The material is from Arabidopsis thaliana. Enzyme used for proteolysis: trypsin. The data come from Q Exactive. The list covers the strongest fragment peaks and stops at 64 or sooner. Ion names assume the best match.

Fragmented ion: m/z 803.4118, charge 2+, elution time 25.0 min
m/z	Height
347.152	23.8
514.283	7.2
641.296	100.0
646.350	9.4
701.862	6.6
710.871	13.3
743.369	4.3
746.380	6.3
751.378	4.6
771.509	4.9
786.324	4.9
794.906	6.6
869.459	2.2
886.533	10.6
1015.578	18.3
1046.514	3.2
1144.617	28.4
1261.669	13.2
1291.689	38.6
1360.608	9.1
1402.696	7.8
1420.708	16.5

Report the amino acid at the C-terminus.
Lysine (K).

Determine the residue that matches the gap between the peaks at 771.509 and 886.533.
The gap amounts to 115.024; the matching residue is aspartate (D) at residue mass 115.027.

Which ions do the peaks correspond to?
- y11++, 646.350
- y12-H2O++, 701.862
- y12++, 710.871
- y13++, 746.380
- y7, 771.509
- parent-NH3++, 794.906
- y8, 886.533
- y9, 1015.578
- y10, 1144.617
- y11, 1291.689
- y12, 1420.708

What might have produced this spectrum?
NAEFEEDKNLGLVK
Assignment confidence: 99%
Alternatives: none close

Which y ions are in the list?
y7, y8, y9, y10, y11, y12 and y13.

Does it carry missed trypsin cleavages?
Yes, 1; the enzyme did not cut after K8.